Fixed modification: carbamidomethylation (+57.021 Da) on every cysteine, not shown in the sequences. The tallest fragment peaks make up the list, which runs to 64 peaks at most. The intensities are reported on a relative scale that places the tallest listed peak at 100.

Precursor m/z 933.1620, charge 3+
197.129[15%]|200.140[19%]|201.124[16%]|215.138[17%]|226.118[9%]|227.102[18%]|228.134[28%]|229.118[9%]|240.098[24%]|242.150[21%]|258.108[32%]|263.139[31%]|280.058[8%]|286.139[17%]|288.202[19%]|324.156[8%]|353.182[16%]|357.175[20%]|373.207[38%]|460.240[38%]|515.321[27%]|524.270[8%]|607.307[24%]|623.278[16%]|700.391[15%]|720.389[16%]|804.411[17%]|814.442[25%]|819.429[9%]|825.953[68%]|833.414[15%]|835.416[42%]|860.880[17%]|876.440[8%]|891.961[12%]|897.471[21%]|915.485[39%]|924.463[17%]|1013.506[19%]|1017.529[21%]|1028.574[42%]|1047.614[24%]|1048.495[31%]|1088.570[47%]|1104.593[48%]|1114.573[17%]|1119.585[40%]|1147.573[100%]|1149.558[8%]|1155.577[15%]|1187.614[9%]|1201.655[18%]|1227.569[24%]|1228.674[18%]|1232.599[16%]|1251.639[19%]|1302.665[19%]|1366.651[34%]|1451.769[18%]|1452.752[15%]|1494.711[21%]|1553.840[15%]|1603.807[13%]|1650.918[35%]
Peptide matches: {"RSN(+0.98)YTPITNVPPEVTVLTNSPVELR": "90%"}
Error: -0.6 ppm | Share of listed intensity explained: 34% | Backbone bonds with an ion: 11 of 24 | Organism: Homo sapiens | Neutral mass: 2796.464 Da
Identified fragments:
b10	1147.573
y15++	825.953
y9	1028.574
y8	915.485
y15	1650.918
b9	1048.495
y7	814.442
y8-H2O	897.471
y2	288.202
y11	1228.674
y13-NH3++	720.389
b5	623.278
y14	1553.840
y6	700.391
b7	833.414
b16-H2O++	876.440
int. PPEVT	524.270
int. PPE	324.156

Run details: The sample was obtained from Homo sapiens. Sample details: material: lung tissue; clinical group: lung adenocarcinoma tumor; method: nanoLC-MS/MS, Q Exactive Plus, data-dependent, label-free. Proteolytic enzyme: trypsin. MS/MS fragmentation: HCD.